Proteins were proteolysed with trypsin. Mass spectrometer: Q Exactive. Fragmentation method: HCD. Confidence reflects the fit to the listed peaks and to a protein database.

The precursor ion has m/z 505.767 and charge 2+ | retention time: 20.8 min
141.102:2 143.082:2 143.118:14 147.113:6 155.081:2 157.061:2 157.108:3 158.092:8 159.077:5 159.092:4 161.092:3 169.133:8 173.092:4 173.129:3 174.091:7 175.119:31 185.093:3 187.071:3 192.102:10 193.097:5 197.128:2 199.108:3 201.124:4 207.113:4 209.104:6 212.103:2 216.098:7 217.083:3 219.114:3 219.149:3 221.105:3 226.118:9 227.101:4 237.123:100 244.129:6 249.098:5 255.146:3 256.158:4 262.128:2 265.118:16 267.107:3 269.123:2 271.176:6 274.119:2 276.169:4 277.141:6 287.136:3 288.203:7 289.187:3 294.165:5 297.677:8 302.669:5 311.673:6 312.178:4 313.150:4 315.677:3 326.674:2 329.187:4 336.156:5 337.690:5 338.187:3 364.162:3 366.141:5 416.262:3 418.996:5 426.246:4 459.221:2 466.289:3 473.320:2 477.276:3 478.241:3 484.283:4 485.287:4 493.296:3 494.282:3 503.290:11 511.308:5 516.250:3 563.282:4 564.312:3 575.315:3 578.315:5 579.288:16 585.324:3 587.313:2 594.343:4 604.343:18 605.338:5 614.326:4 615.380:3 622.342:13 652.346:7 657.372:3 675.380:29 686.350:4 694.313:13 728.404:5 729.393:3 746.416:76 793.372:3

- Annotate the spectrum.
  175.119 y1 +R, 288.203 y2 +I, 416.262 y3 +Q, 503.290 y4 +S, 604.343 y5 +T, 675.380 y6 +A, 746.416 y7 +A, 265.118 b2 +TY, 336.156 b3 +A, 157.108 y1-H2O, 158.092 y1-NH3, 271.176 y2-NH3, 485.287 y4-H2O, 587.313 y5-NH3, 294.165 y5-NH3++, 657.372 y6-H2O, 329.187 y6-H2O++, 728.404 y7-H2O, 729.393 y7-NH3, 237.123 a2, 143.082 int. AA, 155.081 int. AT-H2O, 173.092 int. AT, 216.098 int. SQ, 226.118 int. AAT-H2O, 244.129 int. AAT

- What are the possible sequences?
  {"TYAATSQIR": "high"}

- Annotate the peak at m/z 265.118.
  m/z 265.118: b2, the first 2 residues (TY), charge 1+.

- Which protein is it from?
  Small ribosomal subunit protein eS1 (RPS1, A0A175WDK0), residues 154 to 162.

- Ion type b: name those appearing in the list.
  b2 and b3.